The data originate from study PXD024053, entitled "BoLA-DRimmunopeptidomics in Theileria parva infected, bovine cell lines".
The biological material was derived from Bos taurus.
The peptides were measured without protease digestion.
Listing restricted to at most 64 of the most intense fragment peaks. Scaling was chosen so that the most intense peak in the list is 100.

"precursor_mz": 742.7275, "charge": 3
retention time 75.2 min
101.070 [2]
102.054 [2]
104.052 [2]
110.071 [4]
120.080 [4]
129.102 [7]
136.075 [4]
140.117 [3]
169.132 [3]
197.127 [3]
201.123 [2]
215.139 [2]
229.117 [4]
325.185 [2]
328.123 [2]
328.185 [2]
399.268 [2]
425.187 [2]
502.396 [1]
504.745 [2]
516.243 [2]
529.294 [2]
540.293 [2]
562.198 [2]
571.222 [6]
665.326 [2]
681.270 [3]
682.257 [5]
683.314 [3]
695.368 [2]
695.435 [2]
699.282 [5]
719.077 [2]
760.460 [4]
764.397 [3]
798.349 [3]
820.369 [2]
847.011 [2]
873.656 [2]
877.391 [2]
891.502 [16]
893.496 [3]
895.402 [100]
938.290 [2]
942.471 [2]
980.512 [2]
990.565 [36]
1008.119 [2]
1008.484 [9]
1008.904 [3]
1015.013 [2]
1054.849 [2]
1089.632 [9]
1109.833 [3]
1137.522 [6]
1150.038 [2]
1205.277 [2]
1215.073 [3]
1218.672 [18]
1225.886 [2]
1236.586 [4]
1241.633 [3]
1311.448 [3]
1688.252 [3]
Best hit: LLKEYLMVVEIPVQGWDHG
Reliability: 0.99
Not ruled out: n/a
Modifications: none | Formula: C104H160N24O28S | Calculated monoisotopic mass: 2225.1555 Da | Error: +2.3 ppm | Explained intensity: 76% | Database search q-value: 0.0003 | Source protein: Tumor necrosis factor alpha-induced protein 3 (TNFAIP3, E1BKC3) | Location: 302-320 | Protein's organism: Bos taurus | Precursor neutral mass: 2225.161 Da | Order taken from the database: L1-L6, G15-W16, D17-G19
Peaks accounted for: 328.12 is y(3); 571.22 is y(5); 699.28 is y(6); 798.35 is y(7); 895.40 is y(8); 1008.48 is y(9); 504.75 is y(9)^2; 1137.52 is y(10); 1236.59 is y(11); 760.46 is b(6); 891.50 is b(7); 990.57 is b(8); 1089.63 is b(9); 1218.67 is b(10); 681.27 is y(6)-18; 682.26 is y(6)-17; 877.39 is y(8)-18; 169.13 is b(3)-18^2; 197.13 is internal PV; 201.12 is internal VE-28; 229.12 is internal VE; 325.19 is internal PVQ; 328.19 is internal VVE; 683.31 is internal PVQGWD; 101.07 is Q immonium; 102.05 is E immonium; 104.05 is M immonium; 110.07 is H immonium; 136.08 is Y immonium